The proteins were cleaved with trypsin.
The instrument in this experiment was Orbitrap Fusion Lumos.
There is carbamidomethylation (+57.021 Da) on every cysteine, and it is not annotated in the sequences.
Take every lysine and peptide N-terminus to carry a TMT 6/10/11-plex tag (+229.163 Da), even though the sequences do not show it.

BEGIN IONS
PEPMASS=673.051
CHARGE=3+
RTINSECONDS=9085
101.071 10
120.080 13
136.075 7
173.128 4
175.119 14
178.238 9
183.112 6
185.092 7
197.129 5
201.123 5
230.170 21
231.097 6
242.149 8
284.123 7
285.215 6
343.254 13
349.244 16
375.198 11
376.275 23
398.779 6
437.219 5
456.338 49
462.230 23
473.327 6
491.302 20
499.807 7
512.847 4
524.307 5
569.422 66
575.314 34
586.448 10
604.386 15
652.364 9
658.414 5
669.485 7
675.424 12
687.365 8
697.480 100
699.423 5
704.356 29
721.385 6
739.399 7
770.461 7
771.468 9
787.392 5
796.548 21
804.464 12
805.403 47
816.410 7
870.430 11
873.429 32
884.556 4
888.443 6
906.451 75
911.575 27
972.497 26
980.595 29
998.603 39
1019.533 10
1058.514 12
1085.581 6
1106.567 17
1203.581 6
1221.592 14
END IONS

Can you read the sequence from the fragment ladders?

A precursor at m/z 673.051 with charge 3+ means a neutral mass of 2016.131 Da.

From the C-terminus, the y series, with water plus one proton (19.018) as its origin:
y1 175.119: +156.101 = R
y3 375.198: +200.079 = a mass that would fit A + E
y4 462.230: +87.032 = S
y5 575.314: +113.084 = L/I
y6 704.356: +129.042 = E
y7 805.403: +101.047 = T
y8 906.451: +101.048 = T
y9 1019.533: +113.082 = L/I
y10 1106.567: +87.034 = S
y11 1221.592: +115.025 = D
From the last y ion to the intact peptide (MH+): 795.55 = a gap (residues unknown)

Reading the b ions from the N-terminus, with a proton (1.007) as the start:
b1 343.254: +342.247 = L/I with the terminal +229.16
b2 456.338: +113.084 = L/I
b3 569.422: +113.084 = L/I
b4 697.480: +128.058 = Q
b5 796.548: +99.068 = V
b6 911.575: +115.027 = D
b7 998.603: +87.028 = S

Result: LLLQVDSLTTELS[200.079]R, incomplete where a mass is shown. Read L as L or I.

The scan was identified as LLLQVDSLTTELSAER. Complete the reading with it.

200.079 Da is AE, whose residues add up to 200.080.
The peptide's calculated mass is 2016.131 Da.

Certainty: 99%
Fragment matches: 697.48 -> b4, 906.45 -> y8, 569.42 -> b3, 456.34 -> b2, 805.40 -> y7, 998.60 -> b7, 575.31 -> y5, 980.60 -> b7-H2O, 704.36 -> y6, 911.58 -> b6, 462.23 -> y4, 796.55 -> b5, 230.17 -> cleaved tag, 1106.57 -> y10, 175.12 -> y1, 1221.59 -> y11, 343.25 -> b1, 375.20 -> y3, 1019.53 -> y9, 101.07 -> imm. Q, 242.15 -> internal LQ, 669.49 -> a4, 888.44 -> y8-H2O, 1203.58 -> y11-H2O, 183.11 -> internal SL-H2O, 231.10 -> internal TE, 787.39 -> y7-H2O, 201.12 -> internal SL, 173.13 -> internal SL-CO